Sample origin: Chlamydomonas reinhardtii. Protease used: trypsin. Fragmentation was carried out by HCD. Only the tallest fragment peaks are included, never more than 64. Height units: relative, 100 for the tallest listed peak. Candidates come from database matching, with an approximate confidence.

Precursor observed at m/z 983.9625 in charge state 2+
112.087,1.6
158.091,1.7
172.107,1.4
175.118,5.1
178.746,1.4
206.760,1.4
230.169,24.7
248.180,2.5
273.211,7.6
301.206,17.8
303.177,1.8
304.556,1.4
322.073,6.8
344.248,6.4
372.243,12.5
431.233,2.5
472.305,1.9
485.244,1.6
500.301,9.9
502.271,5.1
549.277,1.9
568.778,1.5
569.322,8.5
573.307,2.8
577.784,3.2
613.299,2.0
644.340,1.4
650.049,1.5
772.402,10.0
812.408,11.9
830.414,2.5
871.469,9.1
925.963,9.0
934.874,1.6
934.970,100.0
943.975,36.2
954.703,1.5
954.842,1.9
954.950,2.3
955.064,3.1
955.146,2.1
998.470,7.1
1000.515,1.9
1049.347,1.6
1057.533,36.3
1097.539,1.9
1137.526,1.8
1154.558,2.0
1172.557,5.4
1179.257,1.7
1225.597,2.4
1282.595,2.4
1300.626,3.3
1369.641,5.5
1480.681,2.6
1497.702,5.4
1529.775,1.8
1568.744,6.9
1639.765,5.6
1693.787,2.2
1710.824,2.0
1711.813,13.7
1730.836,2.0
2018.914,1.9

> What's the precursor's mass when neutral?
Neutral mass = 2 × (m/z − 1.00728) = 1965.910 Da.

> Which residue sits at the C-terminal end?
Arginine (R).

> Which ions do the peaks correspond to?
mz,ion
175.118,y1 +R
303.177,y3 +AG
431.233,y5 +GA
502.271,y6 +A
573.307,y7 +A
644.340,y8 +A
772.402,y10 +GA
871.469,y11 +V
1000.515,y12 +E
1057.533,y13 +G
1172.557,y14 +D
1300.626,y15 +Q
301.206,b1 +(tmt)-A
372.243,b2 +A
500.301,b3 +Q
158.091,y1-NH3
485.244,y6-NH3
577.784,y14-H2O 2+
1282.595,y15-H2O
1369.641,y16-H3PO4
1497.702,y17-H3PO4
1568.744,y18-H3PO4
569.322,b4-H3PO4
812.408,b6-H3PO4
998.470,b8-H3PO4
1097.539,b9-H3PO4
1154.558,b10-H3PO4
1225.597,b11-H3PO4
273.211,a1
344.248,a2
472.305,a3
934.970,prec-H3PO4 2+
112.087,imm. R-NH3
230.169,tag ion

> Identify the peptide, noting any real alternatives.
1. (tmt)-AAQS(ph)QDGEVGAAAAGAAGR (near certain)

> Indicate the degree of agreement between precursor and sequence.
-0.2 ppm, based on a calculated m/z of 983.9627.

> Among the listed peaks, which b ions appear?
b1, b2 and b3.

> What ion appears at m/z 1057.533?
Ion y13 is the peak at m/z 1057.533: the last 13 residues (GEVGAAAAGAAGR), charge 1+.